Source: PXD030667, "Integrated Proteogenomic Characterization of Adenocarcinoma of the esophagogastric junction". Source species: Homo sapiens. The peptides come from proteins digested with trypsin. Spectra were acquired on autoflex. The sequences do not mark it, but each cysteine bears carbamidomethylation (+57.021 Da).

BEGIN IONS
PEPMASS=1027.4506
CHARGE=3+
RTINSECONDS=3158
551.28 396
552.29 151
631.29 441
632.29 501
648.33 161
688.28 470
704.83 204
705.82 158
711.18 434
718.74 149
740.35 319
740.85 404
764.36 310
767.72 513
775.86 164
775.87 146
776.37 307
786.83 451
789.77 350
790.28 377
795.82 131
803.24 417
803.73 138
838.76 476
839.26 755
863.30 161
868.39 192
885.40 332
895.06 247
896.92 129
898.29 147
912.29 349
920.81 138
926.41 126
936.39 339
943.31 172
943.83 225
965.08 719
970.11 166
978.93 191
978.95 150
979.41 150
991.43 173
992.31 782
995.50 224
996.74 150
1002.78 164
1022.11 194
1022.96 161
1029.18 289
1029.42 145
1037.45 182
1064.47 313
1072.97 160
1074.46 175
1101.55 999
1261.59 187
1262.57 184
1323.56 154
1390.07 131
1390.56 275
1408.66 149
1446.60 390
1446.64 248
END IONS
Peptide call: RAM(+15.99)DNHSDSEEELAAFCPQLDDSTVAR
Match confidence: 0.70
Other possibilities: none
Fragment matches:
y10 1101.55
y11^2 631.29
y13^2 M+1 740.85
y10^2 551.28
y13^2 740.35
y12^2 704.83
y11 1261.59
y6 648.33
y12 1408.66
y14^2 775.87
y16^2 896.92